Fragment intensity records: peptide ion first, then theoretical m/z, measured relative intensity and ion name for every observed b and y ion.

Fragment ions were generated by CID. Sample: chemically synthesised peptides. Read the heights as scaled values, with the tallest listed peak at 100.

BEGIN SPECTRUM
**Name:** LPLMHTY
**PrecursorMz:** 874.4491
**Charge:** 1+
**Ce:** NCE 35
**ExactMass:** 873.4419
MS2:
	{283.13, 1} (y2)
	{324.23, 1} (b3)
	{420.19, 32} (y3)
	{455.27, 4} (b4)
	{551.23, 22} (y4)
	{592.33, 63} (b5)
	{664.31, 17} (y5)
	{693.38, 100} (b6)
	{761.37, 19} (y6)
END SPECTRUM

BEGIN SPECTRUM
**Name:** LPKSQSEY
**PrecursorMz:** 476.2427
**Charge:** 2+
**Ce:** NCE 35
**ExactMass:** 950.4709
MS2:
	{182.08, 42} (y1)
	{211.14, 7} (b2)
	{311.12, 4} (y2)
	{321.18, 4} (b6²⁺)
	{339.24, 7} (b3)
	{371.17, 9} (y6²⁺)
	{385.71, 44} (b7²⁺)
	{398.16, 7} (y3)
	{419.70, 100} (y7²⁺)
	{426.27, 4} (b4)
	{554.33, 11} (b5)
	{613.25, 7} (y5)
	{641.36, 13} (b6)
	{741.34, 27} (y6)
	{770.40, 67} (b7)
	{838.39, 36} (y7)
END SPECTRUM

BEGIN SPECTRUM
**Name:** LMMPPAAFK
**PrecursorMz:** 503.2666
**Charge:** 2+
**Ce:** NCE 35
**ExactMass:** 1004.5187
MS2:
	{245.13, 44} (b2)
	{376.17, 19} (b3)
	{381.20, 33} (y7²⁺)
	{446.72, 7} (y8²⁺)
	{533.31, 1} (y5)
	{630.36, 63} (y6)
	{712.35, 2} (b7)
	{761.40, 100} (y7)
	{859.42, 2} (b8)
	{892.44, 2} (y8)
END SPECTRUM

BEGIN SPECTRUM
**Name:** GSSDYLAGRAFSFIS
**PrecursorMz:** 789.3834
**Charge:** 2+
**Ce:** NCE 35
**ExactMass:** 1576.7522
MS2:
	{366.20, 2} (y3)
	{453.23, 6} (y4)
	{454.22, 1} (b9²⁺)
	{510.18, 2} (b5)
	{563.27, 2} (b11²⁺)
	{600.30, 4} (y5)
	{606.79, 4} (b12²⁺)
	{623.27, 4} (b6)
	{671.34, 27} (y6)
	{680.32, 48} (b13²⁺)
	{694.30, 6} (b7)
	{736.86, 100} (b14²⁺)
	{751.33, 2} (b8)
	{760.87, 5} (y14²⁺)
	{827.44, 2} (y7)
	{884.46, 11} (y8)
	{907.43, 9} (b9)
	{955.50, 10} (y9)
	{978.46, 10} (b10)
	{1068.58, 4} (y10)
	{1125.53, 31} (b11)
	{1212.56, 12} (b12)
	{1359.63, 16} (b13)
END SPECTRUM

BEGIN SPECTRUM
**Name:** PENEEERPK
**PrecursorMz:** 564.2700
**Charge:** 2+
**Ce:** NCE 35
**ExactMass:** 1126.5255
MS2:
	{227.10, 39} (b2)
	{244.17, 23} (y2)
	{341.15, 21} (b3)
	{400.27, 46} (y3)
	{442.69, 15} (b7²⁺)
	{451.22, 59} (y7²⁺)
	{470.19, 25} (b4)
	{491.22, 15} (b8²⁺)
	{515.74, 23} (y8²⁺)
	{529.31, 54} (y4)
	{599.23, 21} (b5)
	{658.35, 54} (y5)
	{728.27, 18} (b6)
	{787.39, 21} (y6)
	{884.37, 62} (b7)
	{901.44, 100} (y7)
	{981.43, 7} (b8)
	{1030.48, 15} (y8)
END SPECTRUM

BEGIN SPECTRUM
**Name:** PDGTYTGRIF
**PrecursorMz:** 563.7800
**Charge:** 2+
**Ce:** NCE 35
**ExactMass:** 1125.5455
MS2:
	{166.09, 9} (y1)
	{213.09, 22} (b2)
	{270.11, 42} (b3)
	{279.17, 8} (y2)
	{371.16, 27} (b4)
	{378.71, 1} (y6²⁺)
	{424.70, 34} (b8²⁺)
	{429.23, 9} (y7²⁺)
	{435.27, 12} (y3)
	{457.74, 6} (y8²⁺)
	{481.24, 100} (b9²⁺)
	{492.29, 45} (y4)
	{515.25, 18} (y9²⁺)
	{534.22, 23} (b5)
	{593.34, 65} (y5)
	{635.27, 18} (b6)
	{692.29, 2} (b7)
	{756.40, 65} (y6)
	{848.39, 13} (b8)
	{857.45, 10} (y7)
	{914.47, 44} (y8)
	{961.47, 20} (b9)
	{1029.50, 15} (y9)
END SPECTRUM

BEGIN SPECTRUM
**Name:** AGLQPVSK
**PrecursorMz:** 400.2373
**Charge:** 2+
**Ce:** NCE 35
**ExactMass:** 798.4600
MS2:
	{129.07, 4} (b2)
	{147.11, 3} (y1)
	{215.64, 2} (y4²⁺)
	{234.14, 12} (y2)
	{242.15, 44} (b3)
	{279.67, 2} (y5²⁺)
	{333.21, 1} (y3)
	{336.21, 64} (y6²⁺)
	{364.72, 9} (y7²⁺)
	{370.21, 42} (b4)
	{430.27, 100} (y4)
	{558.32, 58} (y5)
	{566.33, 9} (b6)
	{653.36, 6} (b7)
	{671.41, 14} (y6)
	{728.43, 10} (y7)
END SPECTRUM